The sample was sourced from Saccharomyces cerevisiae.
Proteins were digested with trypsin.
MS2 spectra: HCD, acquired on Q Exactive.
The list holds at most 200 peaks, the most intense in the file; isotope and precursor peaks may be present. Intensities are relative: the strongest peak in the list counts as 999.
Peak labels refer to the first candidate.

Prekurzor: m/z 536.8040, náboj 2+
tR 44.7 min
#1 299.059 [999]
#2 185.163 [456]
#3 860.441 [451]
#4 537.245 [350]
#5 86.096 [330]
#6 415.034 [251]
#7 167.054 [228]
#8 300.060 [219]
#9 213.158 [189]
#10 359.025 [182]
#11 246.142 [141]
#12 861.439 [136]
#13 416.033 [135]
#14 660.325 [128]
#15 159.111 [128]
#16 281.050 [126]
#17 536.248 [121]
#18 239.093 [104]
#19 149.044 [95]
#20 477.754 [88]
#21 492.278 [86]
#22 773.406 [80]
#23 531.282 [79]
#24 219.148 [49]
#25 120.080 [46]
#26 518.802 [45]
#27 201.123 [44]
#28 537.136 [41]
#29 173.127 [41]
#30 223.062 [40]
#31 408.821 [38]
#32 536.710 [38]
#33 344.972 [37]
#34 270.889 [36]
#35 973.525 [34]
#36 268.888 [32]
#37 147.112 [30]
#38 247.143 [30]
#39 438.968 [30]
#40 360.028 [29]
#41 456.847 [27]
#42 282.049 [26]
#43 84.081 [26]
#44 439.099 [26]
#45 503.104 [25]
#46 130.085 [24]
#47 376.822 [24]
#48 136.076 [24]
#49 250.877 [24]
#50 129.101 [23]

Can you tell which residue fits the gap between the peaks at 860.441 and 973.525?
gap=113.084; residue=leucine or isoleucine (L/I); residue mass=113.084

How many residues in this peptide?
Residues: 9.

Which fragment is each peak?
531.282 [y4], 660.325 [y5], 773.406 [y6], 860.441 [y7], 973.525 [y8], 213.158 [b2], 185.163 [a2], 86.096 [Imm-L/I], 861.439 [y7 M+1]

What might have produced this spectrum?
{"VLSLENELR": "99%"}

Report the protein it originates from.
Protein STU2 (STU2, P46675), residues 738 to 746.